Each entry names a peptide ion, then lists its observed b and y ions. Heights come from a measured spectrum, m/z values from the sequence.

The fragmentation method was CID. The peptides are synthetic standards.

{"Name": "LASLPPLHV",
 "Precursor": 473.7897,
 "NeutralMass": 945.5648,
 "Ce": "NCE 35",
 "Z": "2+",
 "mz_array": [185.128, 255.145, 272.160, 281.671, 368.229, 381.729, 385.245, 415.250, 465.282, 562.335, 675.419, 762.451, 833.488],
 "intensity_array": [11, 1, 6, 5, 5, 5, 22, 3, 100, 81, 4, 33, 1],
 "ion": ["b_2", "y_2", "b_3", "y_5^2+", "y_3", "y_7^2+", "b_4", "b_8^2+", "y_4", "y_5", "y_6", "y_7", "y_8"]}

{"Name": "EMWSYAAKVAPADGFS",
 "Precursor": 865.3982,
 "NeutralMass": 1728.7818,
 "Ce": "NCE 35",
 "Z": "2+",
 "mz_array": [425.167, 593.257, 664.294, 697.265, 710.832, 735.357, 739.343, 763.362, 768.302, 800.877, 812.877, 839.339, 891.457, 962.494, 967.434, 1033.531, 1066.503, 1137.540, 1196.595, 1283.627, 1305.630, 1420.657, 1477.678],
 "intensity_array": [2, 94, 22, 3, 2, 3, 6, 14, 5, 1, 43, 8, 8, 7, 4, 10, 17, 100, 3, 3, 3, 3, 1],
 "ion": ["y_4", "y_6", "y_7", "b_5", "b_13^2+", "y_14^2+", "b_14^2+", "y_8", "b_6", "y_15^2+", "b_15^2+", "b_7", "y_9", "y_10", "b_8", "y_11", "b_9", "b_10", "y_12", "y_13", "b_12", "b_13", "b_14"]}

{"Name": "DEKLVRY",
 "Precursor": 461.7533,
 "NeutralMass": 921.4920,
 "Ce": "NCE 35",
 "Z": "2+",
 "mz_array": [182.081, 243.632, 245.077, 293.166, 338.182, 339.719, 371.216, 373.172, 404.240, 437.251, 486.256, 550.335, 585.324, 678.430, 741.425],
 "intensity_array": [14, 1, 4, 2, 61, 100, 67, 5, 3, 81, 10, 88, 7, 12, 14],
 "ion": ["y_1", "b_4^2+", "b_2", "b_5^2+", "y_2", "y_5^2+", "b_6^2+", "b_3", "y_6^2+", "y_3", "b_4", "y_4", "b_5", "y_5", "b_6"]}

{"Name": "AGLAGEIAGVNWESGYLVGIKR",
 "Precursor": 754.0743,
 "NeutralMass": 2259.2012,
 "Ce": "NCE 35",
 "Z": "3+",
 "mz_array": [242.150, 313.187, 370.208, 453.282, 473.319, 499.251, 612.335, 654.359, 683.372, 685.472, 711.380, 740.394, 789.425, 824.944, 839.462, 881.486, 946.007, 974.518, 992.589, 1010.037, 1066.579],
 "intensity_array": [2, 4, 1, 1, 2, 6, 11, 3, 18, 2, 12, 2, 100, 94, 3, 59, 22, 100, 2, 43, 2],
 "ion": ["b_3", "b_4", "b_5", "y_8^2+", "y_4", "b_6", "b_7", "y_11^2+", "b_8", "y_6", "y_12^2+", "b_9", "y_14^2+", "y_15^2+", "b_10", "y_16^2+", "y_17^2+", "y_18^2+", "y_9", "y_19^2+", "y_20^2+"]}

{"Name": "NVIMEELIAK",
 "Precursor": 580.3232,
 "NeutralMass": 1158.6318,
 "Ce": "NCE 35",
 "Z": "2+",
 "mz_array": [214.119, 218.150, 327.203, 331.234, 417.225, 444.318, 458.243, 473.768, 523.302, 573.361, 702.403, 829.412, 833.444, 942.496, 946.528, 1013.534],
 "intensity_array": [19, 3, 19, 6, 7, 4, 5, 4, 3, 7, 9, 5, 40, 7, 100, 7],
 "ion": ["b_2", "y_2", "b_3", "y_3", "y_7^2+", "y_4", "b_4", "y_8^2+", "y_9^2+", "y_5", "y_6", "b_7", "y_7", "b_8", "y_8", "b_9"]}

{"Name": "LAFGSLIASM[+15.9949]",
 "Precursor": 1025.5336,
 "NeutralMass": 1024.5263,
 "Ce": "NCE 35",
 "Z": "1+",
 "mz_array": [324.122, 389.218, 437.206, 476.250, 550.291, 589.334, 637.323, 694.344, 702.419, 773.456, 841.412, 860.488, 912.450],
 "intensity_array": [3, 4, 15, 8, 8, 68, 4, 18, 100, 85, 60, 59, 6],
 "ion": ["y_3", "b_4", "y_4", "b_5", "y_5", "b_6", "y_6", "y_7", "b_7", "b_8", "y_8", "b_9", "y_9"]}

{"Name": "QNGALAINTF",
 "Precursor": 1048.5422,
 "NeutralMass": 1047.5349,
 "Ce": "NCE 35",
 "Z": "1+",
 "mz_array": [300.130, 371.167, 381.177, 484.251, 494.261, 555.289, 565.298, 668.373, 678.382, 749.419, 782.416, 806.441, 883.463, 920.484],
 "intensity_array": [3, 4, 3, 10, 7, 19, 5, 34, 21, 4, 34, 11, 100, 3],
 "ion": ["b_3", "b_4", "y_3", "b_5", "y_4", "b_6", "y_5", "b_7", "y_6", "y_7", "b_8", "y_8", "b_9", "y_9"]}

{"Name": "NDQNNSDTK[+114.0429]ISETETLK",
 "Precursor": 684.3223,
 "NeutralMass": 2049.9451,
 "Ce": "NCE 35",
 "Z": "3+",
 "mz_array": [230.077, 260.197, 358.136, 361.245, 404.208, 460.750, 472.179, 490.287, 566.237, 581.819, 586.222, 591.335, 622.779, 632.343, 666.295, 673.254, 720.377, 730.816, 733.373, 781.340, 788.281, 790.394, 807.409, 845.861, 847.416, 889.328, 911.445, 920.494, 952.927, 968.958, 1131.466],
 "intensity_array": [3, 2, 6, 3, 2, 3, 6, 7, 14, 11, 8, 24, 13, 21, 17, 13, 24, 2, 12, 4, 7, 18, 100, 1, 27, 6, 29, 39, 2, 7, 4],
 "ion": ["b_2", "y_2", "b_3", "y_3", "y_7^2+", "y_8^2+", "b_4", "y_4", "b_9^2+", "y_9^2+", "b_5", "y_5", "b_10^2+", "y_10^2+", "b_11^2+", "b_6", "y_6", "b_12^2+", "y_12^2+", "b_13^2+", "b_7", "y_13^2+", "y_7", "b_14^2+", "y_14^2+", "b_8", "y_15^2+", "y_8", "b_16^2+", "y_16^2+", "b_9"]}

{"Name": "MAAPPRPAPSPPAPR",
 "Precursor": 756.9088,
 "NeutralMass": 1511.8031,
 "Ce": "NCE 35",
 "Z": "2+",
 "mz_array": [272.172, 274.122, 343.209, 361.194, 371.175, 440.262, 445.239, 468.228, 523.299, 537.314, 571.825, 585.808, 620.352, 624.329, 655.870, 669.853, 691.389, 721.381, 792.419, 889.471, 976.503, 1073.556, 1142.643, 1241.646, 1338.699],
 "intensity_array": [4, 3, 2, 1, 2, 3, 3, 1, 3, 22, 2, 5, 46, 20, 10, 2, 3, 18, 9, 100, 22, 2, 2, 26, 6],
 "ion": ["y_2", "b_3", "y_3", "b_7^2+", "b_4", "y_4", "b_9^2+", "b_5", "y_10^2+", "y_5", "y_11^2+", "b_12^2+", "y_12^2+", "b_6", "y_13^2+", "b_14^2+", "y_14^2+", "b_7", "b_8", "b_9", "b_10", "b_11", "y_11", "b_13", "b_14"]}

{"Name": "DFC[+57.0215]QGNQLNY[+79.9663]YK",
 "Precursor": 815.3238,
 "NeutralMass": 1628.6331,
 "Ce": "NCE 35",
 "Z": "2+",
 "mz_array": [263.103, 310.176, 423.133, 551.192, 553.206, 604.261, 608.213, 667.249, 684.276, 722.256, 757.810, 780.333, 850.315, 908.391, 963.399, 1022.434, 1077.442, 1079.456, 1207.514, 1320.471, 1367.545, 1483.535],
 "intensity_array": [2, 21, 20, 8, 32, 4, 8, 58, 100, 9, 11, 34, 14, 3, 20, 18, 15, 65, 6, 28, 1, 11],
 "ion": ["b_2", "y_2", "b_3", "b_4", "y_3", "y_9^2+", "b_5", "y_4", "y_10^2+", "b_6", "y_11^2+", "y_5", "b_7", "y_6", "b_8", "y_7", "b_9", "y_8", "y_9", "b_10", "y_10", "b_11"]}

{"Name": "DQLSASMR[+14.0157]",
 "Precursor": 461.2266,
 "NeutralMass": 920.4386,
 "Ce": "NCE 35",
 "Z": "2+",
 "mz_array": [189.135, 244.093, 320.175, 339.684, 357.177, 403.713, 407.207, 444.209, 478.244, 515.246, 565.276, 602.278, 678.360, 733.319],
 "intensity_array": [8, 71, 6, 3, 46, 5, 23, 62, 28, 4, 100, 2, 97, 4],
 "ion": ["y_1", "b_2", "y_2", "y_6^2+", "b_3", "y_7^2+", "y_3", "b_4", "y_4", "b_5", "y_5", "b_6", "y_6", "b_7"]}

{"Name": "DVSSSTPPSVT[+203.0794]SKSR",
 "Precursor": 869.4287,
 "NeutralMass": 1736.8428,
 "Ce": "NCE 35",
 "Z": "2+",
 "mz_array": [262.151, 302.135, 389.167, 390.246, 476.199, 477.278, 577.246, 581.309, 675.349, 718.865, 738.857, 762.381, 771.352, 781.405, 782.373, 811.915, 858.384, 957.452, 1161.611, 1349.691, 1436.723, 1563.738],
 "intensity_array": [3, 3, 7, 5, 3, 14, 30, 3, 5, 11, 2, 50, 3, 1, 3, 100, 2, 13, 4, 6, 1, 4],
 "ion": ["y_2", "b_3", "b_4", "y_3", "b_5", "y_4", "b_6", "y_9^2+", "y_11^2+", "y_12^2+", "b_13^2+", "y_13^2+", "b_8", "y_5", "b_14^2+", "y_14^2+", "b_9", "b_10", "y_9", "y_11", "y_12", "b_14"]}

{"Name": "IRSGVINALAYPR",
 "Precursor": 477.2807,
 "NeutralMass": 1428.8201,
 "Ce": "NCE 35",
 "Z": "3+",
 "mz_array": [272.172, 310.182, 313.703, 345.700, 370.724, 402.722, 406.243, 435.235, 459.264, 462.785, 498.303, 506.272, 513.314, 579.835, 580.825, 619.356, 626.398, 628.362, 690.393, 740.441, 804.436, 811.478],
 "intensity_array": [7, 15, 2, 4, 7, 8, 53, 61, 4, 83, 60, 100, 5, 11, 2, 28, 9, 2, 5, 4, 2, 19],
 "ion": ["y_2", "y_5^2+", "b_6^2+", "y_6^2+", "b_7^2+", "y_7^2+", "b_8^2+", "y_3", "y_8^2+", "b_9^2+", "b_10^2+", "y_4", "b_5", "b_11^2+", "y_11^2+", "y_5", "b_6", "b_12^2+", "y_6", "b_7", "y_7", "b_8"]}

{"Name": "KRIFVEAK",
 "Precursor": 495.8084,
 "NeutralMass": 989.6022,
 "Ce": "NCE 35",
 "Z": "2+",
 "mz_array": [147.113, 218.150, 285.203, 347.193, 387.237, 398.287, 422.756, 431.761, 446.261, 545.356, 593.329, 644.424, 706.413, 773.467, 844.504, 862.515],
 "intensity_array": [4, 44, 2, 2, 2, 2, 6, 13, 3, 3, 1, 8, 3, 100, 24, 10],
 "ion": ["y_1", "y_2", "b_2", "y_3", "b_6^2+", "b_3", "b_7^2+", "y_7^2+", "y_4", "b_4", "y_5", "b_5", "y_6", "b_6", "b_7", "y_7"]}